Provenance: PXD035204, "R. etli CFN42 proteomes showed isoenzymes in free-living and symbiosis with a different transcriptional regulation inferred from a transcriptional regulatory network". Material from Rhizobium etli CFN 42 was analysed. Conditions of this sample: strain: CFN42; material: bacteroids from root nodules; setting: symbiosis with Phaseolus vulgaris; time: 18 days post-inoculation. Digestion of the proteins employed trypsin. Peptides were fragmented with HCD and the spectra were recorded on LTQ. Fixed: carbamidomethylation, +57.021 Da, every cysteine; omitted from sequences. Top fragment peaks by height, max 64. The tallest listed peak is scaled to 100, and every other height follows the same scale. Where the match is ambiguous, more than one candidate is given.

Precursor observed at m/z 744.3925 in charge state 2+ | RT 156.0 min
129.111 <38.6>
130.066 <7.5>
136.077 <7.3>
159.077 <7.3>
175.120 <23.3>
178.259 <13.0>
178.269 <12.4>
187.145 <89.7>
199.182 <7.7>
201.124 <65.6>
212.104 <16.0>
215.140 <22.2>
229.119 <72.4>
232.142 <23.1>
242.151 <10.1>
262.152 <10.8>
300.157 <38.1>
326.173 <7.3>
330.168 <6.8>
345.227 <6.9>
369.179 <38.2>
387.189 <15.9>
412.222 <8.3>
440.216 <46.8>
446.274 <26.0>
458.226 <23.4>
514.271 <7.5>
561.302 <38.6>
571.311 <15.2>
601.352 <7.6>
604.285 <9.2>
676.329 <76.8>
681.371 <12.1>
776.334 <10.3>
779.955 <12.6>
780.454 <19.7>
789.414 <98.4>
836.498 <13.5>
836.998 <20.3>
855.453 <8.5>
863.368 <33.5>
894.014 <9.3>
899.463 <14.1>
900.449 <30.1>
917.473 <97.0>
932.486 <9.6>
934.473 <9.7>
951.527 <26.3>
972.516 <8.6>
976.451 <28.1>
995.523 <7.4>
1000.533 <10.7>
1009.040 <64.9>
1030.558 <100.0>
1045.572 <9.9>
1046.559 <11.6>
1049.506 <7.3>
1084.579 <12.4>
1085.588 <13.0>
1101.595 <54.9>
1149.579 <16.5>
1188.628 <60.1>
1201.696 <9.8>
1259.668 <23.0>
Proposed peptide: DLASALQLN[Deamidated]DTIGR, very high
PTMs: deamidation on N9 | Elemental formula: C62H106N18O24 | Share of listed intensity explained: 68% | Bonds covered: 12 of 13 | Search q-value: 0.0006 | Species: Rhizobium etli | Precursor neutral mass: 1486.770 Da | Residues whose order the peaks leave open: D1-L2
Peak identities: 159.077: internal AS, 175.120: y1, 187.145: internal TI-CO, 201.124: a2, 215.140: internal TI, 229.119: b2, 232.142: y2, 242.151: internal LQ, 300.157: b3, 330.168: internal DTI, 345.227: y3, 369.179: b4-H2O, 387.189: b4, 440.216: b5-H2O, 446.274: y4, 458.226: b5, 561.302: y5, 571.311: b6, 676.329: y6, 789.414: y7, 899.463: y8-H2O, 900.449: y8-NH3, 917.473: y8, 1030.558: y9, 1101.595: y10, 1188.628: y11, 1259.668: y12